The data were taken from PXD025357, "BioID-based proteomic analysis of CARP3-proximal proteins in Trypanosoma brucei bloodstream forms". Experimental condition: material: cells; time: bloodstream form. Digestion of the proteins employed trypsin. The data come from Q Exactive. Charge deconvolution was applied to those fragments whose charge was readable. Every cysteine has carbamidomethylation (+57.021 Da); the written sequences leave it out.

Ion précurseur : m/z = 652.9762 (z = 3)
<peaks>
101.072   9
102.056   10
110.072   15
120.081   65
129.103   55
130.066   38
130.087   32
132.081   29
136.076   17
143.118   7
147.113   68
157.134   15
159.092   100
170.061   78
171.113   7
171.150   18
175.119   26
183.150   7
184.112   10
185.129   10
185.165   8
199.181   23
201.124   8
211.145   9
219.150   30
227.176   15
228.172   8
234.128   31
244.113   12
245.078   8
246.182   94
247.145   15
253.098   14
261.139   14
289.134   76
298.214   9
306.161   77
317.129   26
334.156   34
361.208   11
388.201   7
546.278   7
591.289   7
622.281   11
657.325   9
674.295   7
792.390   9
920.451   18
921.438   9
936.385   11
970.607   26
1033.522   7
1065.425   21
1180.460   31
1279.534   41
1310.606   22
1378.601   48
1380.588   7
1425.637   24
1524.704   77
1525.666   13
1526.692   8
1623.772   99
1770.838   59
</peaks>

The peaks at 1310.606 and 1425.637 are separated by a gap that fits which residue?
The spacing of 115.031 matches aspartate (D), whose residue mass is 115.027.

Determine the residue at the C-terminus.
Residue: lysine (K).

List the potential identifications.
WFVVDEFDRCLEDVK [0.99]

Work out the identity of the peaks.
| m/z | ion |
|---|---|
| 102.056 | immonium E |
| 120.081 | immonium F |
| 129.103 | y1-18 |
| 130.087 | y1-17 |
| 147.113 | y1 |
| 159.092 | immonium W |
| 219.150 | internal FV-28 |
| 228.172 | y2-18 |
| 245.078 | internal DE |
| 246.182 | y2 |
| 247.145 | internal FV |
| 306.161 | a2 |
| 334.156 | b2 |
| 361.208 | y3 |
| 591.289 | y9^2+ |
| 1310.606 | y10 |
| 1425.637 | y11 |
| 1524.704 | y12 |
| 1623.772 | y13 |
| 1770.838 | y14 |

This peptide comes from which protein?
RNA helicase (Tb10.70.7730, Q38CI6), residues 188 to 202.